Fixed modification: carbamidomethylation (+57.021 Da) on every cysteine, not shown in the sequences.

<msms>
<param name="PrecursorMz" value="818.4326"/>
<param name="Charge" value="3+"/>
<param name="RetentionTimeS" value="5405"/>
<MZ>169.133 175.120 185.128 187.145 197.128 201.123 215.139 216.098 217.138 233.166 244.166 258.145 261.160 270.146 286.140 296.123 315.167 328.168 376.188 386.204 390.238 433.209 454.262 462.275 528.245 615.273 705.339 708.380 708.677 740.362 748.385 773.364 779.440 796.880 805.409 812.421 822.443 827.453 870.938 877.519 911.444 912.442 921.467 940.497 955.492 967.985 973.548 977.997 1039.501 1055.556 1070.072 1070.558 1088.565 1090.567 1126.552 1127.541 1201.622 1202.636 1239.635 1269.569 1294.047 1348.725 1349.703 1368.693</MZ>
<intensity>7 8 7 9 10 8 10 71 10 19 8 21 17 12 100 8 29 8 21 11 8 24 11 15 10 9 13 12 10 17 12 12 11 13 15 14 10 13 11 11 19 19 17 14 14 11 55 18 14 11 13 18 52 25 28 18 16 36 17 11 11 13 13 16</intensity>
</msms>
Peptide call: TNVALLTMLQEIGNHLAEDGSVK
ID confidence: high, 99%
Modifications: none; Monoisotopic mass: 2452.2632 Da; Cleavages seen: 13 of 22; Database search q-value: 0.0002; Precursor neutral mass: 2452.276 Da; Stretches of unproven order: T1-N2, L9-Q10, G13-N14, H15-L16, A17-D19, G20-K23
Annotated peaks:
m/z 390.238: y4
m/z 705.339: y7 +AED
m/z 955.492: y9 +HL
m/z 1126.552: y11 +GN
m/z 1239.635: y12 +I
m/z 1368.693: y13 +E
m/z 805.409: y15^2 +LQ
m/z 870.938: y16^2 +M
m/z 921.467: y17^2 +T
m/z 977.997: y18^2 +L
m/z 1070.072: y20^2 +AL
m/z 216.098: b2 +TN
m/z 315.167: b3 +V
m/z 386.204: b4 +A
m/z 740.362: y14-NH3^2
m/z 912.442: y17-H2O^2
m/z 812.421: p-H2O^3

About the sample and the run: The peptides result from digestion with trypsin. The fragments were produced by HCD.